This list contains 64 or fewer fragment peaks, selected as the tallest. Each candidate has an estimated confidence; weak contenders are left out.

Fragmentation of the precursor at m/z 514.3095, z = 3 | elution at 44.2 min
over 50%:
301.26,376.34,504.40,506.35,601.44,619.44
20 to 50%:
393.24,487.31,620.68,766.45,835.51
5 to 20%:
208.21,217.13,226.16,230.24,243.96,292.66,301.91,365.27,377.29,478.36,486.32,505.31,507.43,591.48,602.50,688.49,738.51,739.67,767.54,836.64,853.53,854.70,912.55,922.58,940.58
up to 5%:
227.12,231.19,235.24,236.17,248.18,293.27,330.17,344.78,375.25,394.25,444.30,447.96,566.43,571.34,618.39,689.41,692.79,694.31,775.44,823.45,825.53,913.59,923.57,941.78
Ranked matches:
- [+229.1629]-YLLFSSPQK[+229.1629] (confidence 99%)
Molecular formula: C68[13C]8H119N13[15N]2O18
Precursor error: +0.0 ppm
Explained intensity: 81%
Bond coverage: 8 of 8
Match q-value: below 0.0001
Protein: Diamine oxidase [copper-containing] (Aoc1, Q8JZQ5)
Residues: 576-584
Taxon: Mus musculus
Measured neutral mass: 1539.907 Da
Residues whose order the peaks leave open: none
Labelled peaks: y3++ = 301.26; y4++ = 344.78; a1+ = 365.27; y1+ = 376.34; y1+ 13C = 377.29; b1+ = 393.24; b1+ 13C = 394.25; a2+ = 478.36; y2-H2O+ = 486.32; y2-NH3+ = 487.31; y2+ = 504.40; y2+ 13C = 505.31; b2+ = 506.35; b2+ 13C = 507.43; a3+ = 591.48; y3+ = 601.44; y3+ 13C = 602.50; b3+ = 619.44; y4+ = 688.49; y4+ 13C = 689.41; b4+ = 766.45; b4+ 13C = 767.54; y5+ = 775.44; b5-H2O+ = 835.51; b5-H2O+ 13C = 836.64; b5+ = 853.53; b5+ 13C = 854.70; y6+ = 922.58; y6+ 13C = 923.57; b6+ = 940.58

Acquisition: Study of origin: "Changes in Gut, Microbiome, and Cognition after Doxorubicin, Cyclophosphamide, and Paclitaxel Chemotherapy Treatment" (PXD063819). The analysed material came from Mus musculus. Cleaved with trypsin. Instrument = Orbitrap Eclipse. Fragment masses are of low resolution, good to about 0.5 m/z.